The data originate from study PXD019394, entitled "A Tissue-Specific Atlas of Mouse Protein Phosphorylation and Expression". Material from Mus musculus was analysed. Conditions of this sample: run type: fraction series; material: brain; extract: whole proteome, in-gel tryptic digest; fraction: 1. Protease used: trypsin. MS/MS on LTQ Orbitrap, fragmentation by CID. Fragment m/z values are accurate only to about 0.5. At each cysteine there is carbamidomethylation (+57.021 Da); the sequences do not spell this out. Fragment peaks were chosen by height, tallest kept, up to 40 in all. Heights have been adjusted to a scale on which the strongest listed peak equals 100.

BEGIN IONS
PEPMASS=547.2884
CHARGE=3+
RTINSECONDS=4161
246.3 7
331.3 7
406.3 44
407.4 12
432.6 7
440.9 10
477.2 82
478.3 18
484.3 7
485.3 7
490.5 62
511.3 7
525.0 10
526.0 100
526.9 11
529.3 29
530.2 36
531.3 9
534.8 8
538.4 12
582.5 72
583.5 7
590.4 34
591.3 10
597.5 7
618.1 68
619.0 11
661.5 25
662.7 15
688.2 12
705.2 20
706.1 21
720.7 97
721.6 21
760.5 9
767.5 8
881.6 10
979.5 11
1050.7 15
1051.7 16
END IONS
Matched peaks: 526.0 is b11²⁺ | 477.2 is y4 | 582.5 is b12²⁺ | 618.1 is b13²⁺ | 490.5 is b10²⁺ | 406.3 is y3 | 590.4 is y5 | 661.5 is y6 | 478.3 is y4 13C | 1050.7 is b11 | 407.4 is y3 13C | 979.5 is b10 | 440.9 is b9²⁺ | 591.3 is y5 13C | 760.5 is y7 | 767.5 is b8 | 246.3 is y2 | 597.5 is a6 | 331.3 is y6²⁺
Rank 1: [Gln->pyro-Glu]-QKENAAAALVALACAR
Probability correct: 90%
PTMs: cyclisation to pyroglutamate on the N-terminus
Molecular formula: C69H118N22O22S
Theoretical neutral mass: 1638.8512 Da
Measured neutral mass: 1638.843 Da